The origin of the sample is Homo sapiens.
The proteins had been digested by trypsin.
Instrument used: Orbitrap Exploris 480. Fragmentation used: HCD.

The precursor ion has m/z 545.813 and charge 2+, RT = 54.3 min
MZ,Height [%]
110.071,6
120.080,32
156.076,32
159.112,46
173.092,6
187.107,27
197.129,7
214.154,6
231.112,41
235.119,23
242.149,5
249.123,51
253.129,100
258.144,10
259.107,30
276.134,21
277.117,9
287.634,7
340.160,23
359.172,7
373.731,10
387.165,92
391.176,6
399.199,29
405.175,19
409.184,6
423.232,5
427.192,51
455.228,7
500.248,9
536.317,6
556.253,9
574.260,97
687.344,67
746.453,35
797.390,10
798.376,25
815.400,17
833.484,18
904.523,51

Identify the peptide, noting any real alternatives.
SVASPLIFTR
Est. probability: 99%

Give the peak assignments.
120.080: imm F
159.112: a2+
187.107: b2+
258.144: b3+
373.731: y6++
423.232: y3+
536.317: y4+
746.453: y6+
833.484: y7+
904.523: y8+

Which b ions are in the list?
b2 and b3.

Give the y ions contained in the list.
y3, y4, y6, y7 and y8.

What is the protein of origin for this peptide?
Neutrophil collagenase (MMP8, P22894), residues 141 to 150.